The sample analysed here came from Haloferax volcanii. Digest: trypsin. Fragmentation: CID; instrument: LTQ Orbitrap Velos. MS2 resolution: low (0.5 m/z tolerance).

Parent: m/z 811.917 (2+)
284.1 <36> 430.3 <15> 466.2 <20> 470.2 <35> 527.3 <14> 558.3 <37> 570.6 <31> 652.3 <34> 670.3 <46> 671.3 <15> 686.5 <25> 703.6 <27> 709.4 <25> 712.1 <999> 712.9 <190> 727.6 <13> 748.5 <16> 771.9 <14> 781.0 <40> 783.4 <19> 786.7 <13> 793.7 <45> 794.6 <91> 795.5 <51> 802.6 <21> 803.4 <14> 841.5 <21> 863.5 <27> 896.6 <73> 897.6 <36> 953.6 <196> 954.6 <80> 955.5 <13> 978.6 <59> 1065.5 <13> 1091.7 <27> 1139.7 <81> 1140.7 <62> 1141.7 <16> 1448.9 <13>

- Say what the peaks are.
  712.1: y13 2+ | 953.6: y9 | 1139.7: y10 | 954.6: y9 isotope | 896.6: y8 | 1140.7: y10 isotope | 670.3: b6 | 558.3: y5 | 897.6: y8 isotope | 652.3: b6-H2O | 570.6: y10 2+ | 709.4: b7-H2O | 686.5: y6 | 466.2: b5-H2O | 671.3: b6 isotope | 430.3: y4 | 1065.5: b10

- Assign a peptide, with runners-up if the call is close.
  EAPGEWGPLQQAALR (confidence 99%)

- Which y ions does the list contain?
  y4, y5, y6, y8, y9, y10 and y13.

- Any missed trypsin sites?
  It has none.

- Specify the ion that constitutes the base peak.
  At m/z 712.1 the ion is y13 2+, which denotes the last 13 residues (PGEWGPLQQAALR), charge 2+.